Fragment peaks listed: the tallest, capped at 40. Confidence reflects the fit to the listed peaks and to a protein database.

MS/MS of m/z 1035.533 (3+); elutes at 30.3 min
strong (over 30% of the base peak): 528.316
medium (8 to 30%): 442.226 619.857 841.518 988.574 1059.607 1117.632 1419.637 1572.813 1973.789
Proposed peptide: LNDVNGSFLEAQMILDNNGAFLSLPNGIK
Probability: 0.90
Calculated monoisotopic mass: 3103.5648 Da; Bond coverage: 7 of 28; Precursor neutral mass: 3103.577 Da; Order not fixed by the main ion series: L1-V4, N5-M13, L15-G19, L22-L24, P25-K29
Annotated peaks: 528.316 [y5]; 1419.637 [b13]; 1572.813 [y15]; 988.574 [y9]; 1059.607 [y10]; 841.518 [y8]; 442.226 [b4]

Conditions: Enzymatic digestion was performed using trypsin.